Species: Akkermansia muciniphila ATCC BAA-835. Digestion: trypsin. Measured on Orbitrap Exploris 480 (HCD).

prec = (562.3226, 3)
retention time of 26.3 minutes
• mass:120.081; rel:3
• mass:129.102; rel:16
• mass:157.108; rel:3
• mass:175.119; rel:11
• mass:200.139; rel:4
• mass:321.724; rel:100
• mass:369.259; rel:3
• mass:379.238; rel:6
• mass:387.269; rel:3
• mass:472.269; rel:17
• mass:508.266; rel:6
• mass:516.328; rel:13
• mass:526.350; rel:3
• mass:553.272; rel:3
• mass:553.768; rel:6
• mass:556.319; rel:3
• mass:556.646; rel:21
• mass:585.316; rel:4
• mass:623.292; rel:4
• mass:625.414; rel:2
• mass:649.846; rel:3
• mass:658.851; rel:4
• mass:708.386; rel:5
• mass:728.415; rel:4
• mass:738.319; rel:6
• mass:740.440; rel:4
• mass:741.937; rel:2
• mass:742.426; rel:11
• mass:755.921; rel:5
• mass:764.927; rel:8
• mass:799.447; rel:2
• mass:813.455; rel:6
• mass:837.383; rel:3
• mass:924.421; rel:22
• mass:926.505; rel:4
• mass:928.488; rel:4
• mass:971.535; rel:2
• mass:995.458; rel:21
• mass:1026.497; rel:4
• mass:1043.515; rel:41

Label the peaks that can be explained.
120.081 = immonium F; 157.108 = y1-H2O; 175.119 = y1; 321.724 = y5^2+; 369.259 = b3; 379.238 = y6^2+; 387.269 = y3; 472.269 = y8^2+; 516.328 = b4; 526.350 = y4-NH3; 556.319 = p-H2O^3+; 556.646 = p-NH3^3+; 585.316 = y10^2+; 625.414 = y5-NH3; 649.846 = b11^2+; 658.851 = y11^2+; 708.386 = y12^2+; 740.440 = y6-NH3; 742.426 = b6; 755.921 = b13^2+; 764.927 = y13^2+; 799.447 = b7; 926.505 = y8-NH3; 928.488 = b8; 1026.497 = b9-NH3; 1043.515 = b9

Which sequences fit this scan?
RIVFPEGEDVRVLR (confident)
Apparently also in the isolation window: KASVDDWFR/2 at m/z 562.28, with 200.139 = b2; 508.266 = y3; 623.292 = y4; 738.319 = y5; 837.383 = y6; 924.421 = y7; 995.458 = y8